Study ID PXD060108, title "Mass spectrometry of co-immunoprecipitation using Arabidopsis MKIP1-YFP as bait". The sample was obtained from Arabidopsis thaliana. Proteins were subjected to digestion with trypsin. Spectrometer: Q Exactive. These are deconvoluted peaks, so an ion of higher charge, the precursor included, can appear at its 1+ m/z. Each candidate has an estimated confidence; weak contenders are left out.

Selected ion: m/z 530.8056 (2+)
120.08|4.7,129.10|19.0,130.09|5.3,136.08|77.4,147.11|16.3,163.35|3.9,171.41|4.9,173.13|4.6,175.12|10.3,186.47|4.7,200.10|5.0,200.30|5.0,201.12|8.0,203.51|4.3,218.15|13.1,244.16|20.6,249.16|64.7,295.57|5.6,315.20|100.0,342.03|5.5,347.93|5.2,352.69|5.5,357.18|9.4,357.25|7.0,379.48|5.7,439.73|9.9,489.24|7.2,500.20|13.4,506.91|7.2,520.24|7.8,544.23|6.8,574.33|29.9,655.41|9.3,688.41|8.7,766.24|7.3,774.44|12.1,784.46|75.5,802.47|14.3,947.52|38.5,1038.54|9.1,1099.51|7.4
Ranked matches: {"IYENLLPAK": "99%"}
Modified residues: none
Elemental formula: C50H81N11O14
Calculated monoisotopic mass: 1059.5964 Da
Share of listed intensity explained: 65%
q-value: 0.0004
Measured neutral mass: 1059.597 Da
Order not shown by the fragments: none
Assignments:
129.10	y(1)-H2O
130.09	y(1)-NH3
136.08	imm Y
147.11	y(1)
201.12	y(2)-NH3
218.15	y(2)
249.16	a(2)
315.20	y(3)
357.18	int(ENL)
520.24	b(4)
655.41	y(6)
784.46	y(7)
947.52	y(8)